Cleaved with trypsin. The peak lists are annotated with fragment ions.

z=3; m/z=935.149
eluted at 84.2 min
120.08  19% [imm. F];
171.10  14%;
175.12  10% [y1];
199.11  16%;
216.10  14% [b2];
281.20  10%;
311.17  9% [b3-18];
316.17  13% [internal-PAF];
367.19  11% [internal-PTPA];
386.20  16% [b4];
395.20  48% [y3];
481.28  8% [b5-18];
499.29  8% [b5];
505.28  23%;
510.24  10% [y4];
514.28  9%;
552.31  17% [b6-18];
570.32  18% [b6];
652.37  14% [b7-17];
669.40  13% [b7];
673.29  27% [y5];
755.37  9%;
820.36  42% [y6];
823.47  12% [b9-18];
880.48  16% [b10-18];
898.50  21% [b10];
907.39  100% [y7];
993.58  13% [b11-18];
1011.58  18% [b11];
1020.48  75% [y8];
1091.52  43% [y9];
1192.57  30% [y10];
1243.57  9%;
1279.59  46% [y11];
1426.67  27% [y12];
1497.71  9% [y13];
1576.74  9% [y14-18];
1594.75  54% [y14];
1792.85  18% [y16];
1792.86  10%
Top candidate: NTIGLAVTAGIPTPAFSTALSFYDGYR [0.99]
Modifications: none; Calculated monoisotopic mass: 2802.4228 Da; Explained intensity: 89%; Cleavages seen: 20 of 26; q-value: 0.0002; Neutral mass: 2802.425 Da; Order taken from the database: N1-T2, I3-G4, T8-G10, P12-T13, G25-Y26